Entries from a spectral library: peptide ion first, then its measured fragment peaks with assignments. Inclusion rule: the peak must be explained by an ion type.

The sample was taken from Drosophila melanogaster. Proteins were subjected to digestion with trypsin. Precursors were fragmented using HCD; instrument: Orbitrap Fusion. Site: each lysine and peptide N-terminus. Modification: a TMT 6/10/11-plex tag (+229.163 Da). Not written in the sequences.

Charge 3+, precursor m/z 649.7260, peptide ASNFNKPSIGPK
230.170   100 "intact tag"
273.213   11 "a1"
301.208   13 "b1"
360.245   2 "a2"
376.276   25 "y1"
388.240   6 "b2"
473.329   21 "y2"
474.289   3 "a3"
502.283   10 "b3"
512.340   2 "y3-H2O"
530.351   40 "y3"
560.831   18 "b6^2"
561.332   18 "b6^2 13C"
592.893   4 "y7^2"
593.395   5 "y7^2 13C"
609.353   4 "b7^2"
643.436   8 "y4"
644.057   6 "prec-NH3^3"
644.389   8 "prec-NH3^3 13C"
652.873   8 "b8^2"
653.374   11 "b8^2 13C"
709.416   3 "b9^2"
730.468   6 "y5"
735.400   2 "a5"
737.927   3 "b10^2"
763.395   9 "b5"
809.510   1 "y6-H2O"
823.987   2 "y11^2"
827.521   32 "y6"
Certainty: near certain

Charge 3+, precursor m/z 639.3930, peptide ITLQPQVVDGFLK
120.081   5 "imm(F)"
187.107   1 "int. VD-CO"
198.123   5 "int. QP-CO"
215.102   2 "int. VD"
215.139   1 "int. TL"
226.118   34 "int. QP"
230.170   18 "intact tag"
272.124   2 "int. VDG"
315.259   3 "a1"
320.123   1 "int. DGF"
325.186   8 "int. PQV"
343.254   10 "b1"
376.275   35 "y1"
416.307   2 "a2"
424.254   1 "int. PQVV"
426.291   3 "b2-H2O"
444.301   26 "b2"
489.359   25 "y2"
529.390   3 "a3"
539.282   1 "int. PQVVD"
539.375   3 "b3-H2O"
557.385   33 "b3"
636.427   8 "y3"
657.449   11 "a4"
676.421   3 "y4-NH3"
685.444   100 "b4"
693.449   28 "y4"
790.467   2 "y5-H2O"
808.476   26 "y5"
882.561   3 "a6"
889.533   1 "y6-H2O"
893.530   2 "b6-NH3"
907.544   17 "y6"
910.555   14 "b6"
981.631   1 "a7"
1006.612   6 "y7"
1009.622   3 "b7"
Certainty: near certain

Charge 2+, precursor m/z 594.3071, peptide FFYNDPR
120.081   2 "imm(F)"
136.076   1 "imm(Y)"
157.108   1 "y1-H2O"
158.092   3 "y1-NH3"
175.119   31 "y1"
230.170   21 "intact tag"
254.161   5 "y2-H2O"
255.145   11 "y2-NH3"
272.171   100 "y2"
349.243   7 "a1"
377.238   16 "b1"
496.312   4 "a2"
524.307   12 "b2"
659.375   3 "a3"
687.370   6 "b3"
773.418   2 "a4"
801.413   7 "b4"
899.414   2 "b5-NH3"
916.440   30 "b5"
Certainty: near certain

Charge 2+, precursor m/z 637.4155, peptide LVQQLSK
228.134   4 "int. VQ"
230.170   100 "intact tag"
257.124   3 "int. QQ"
315.259   33 "a1"
343.254   68 "b1"
356.193   3 "int. VQQ"
376.275   26 "y1"
407.753   1 "y5-H2O^2"
414.328   10 "a2"
442.322   41 "b2"
445.297   1 "y2-H2O"
463.308   40 "y2"
469.277   2 "int. VQQL"
542.386   5 "a3"
570.381   29 "b3"
576.392   30 "y3"
628.410   4 "prec-H2O^2"
628.903   11 "prec-NH3^2"
670.445   10 "a4"
686.441   3 "y4-H2O"
687.423   7 "y4-NH3"
698.440   33 "b4"
704.450   24 "y4"
783.529   5 "a5"
811.524   18 "b5"
814.499   4 "y5-H2O"
815.481   12 "y5-NH3"
832.509   32 "y5"
870.562   1 "a6"
898.556   9 "b6"
914.550   1 "y6-NH3"
931.578   35 "y6"
Certainty: near certain

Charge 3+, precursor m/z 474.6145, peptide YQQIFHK
120.081   30 "imm(F)"
136.076   4 "imm(Y)"
230.170   54 "intact tag"
257.124   2 "int. QQ"
257.140   4 "int. FH-CO"
257.171   36 "y2^2"
285.134   6 "int. FH"
330.705   4 "y3^2"
359.249   2 "y1-NH3"
365.238   8 "a1"
376.275   90 "y1"
393.233   41 "b1"
493.297   10 "a2"
495.324   3 "y2-H2O"
513.335   70 "y2"
521.292   77 "b2"
621.355   29 "a3"
632.324   5 "b3-NH3"
642.392   1 "y3-H2O"
649.350   100 "b3"
660.403   36 "y3"
734.440   11 "a4"
745.408   2 "b4-NH3"
762.434   25 "b4"
773.487   4 "y4"
881.509   3 "a5"
909.503   8 "b5"
Certainty: near certain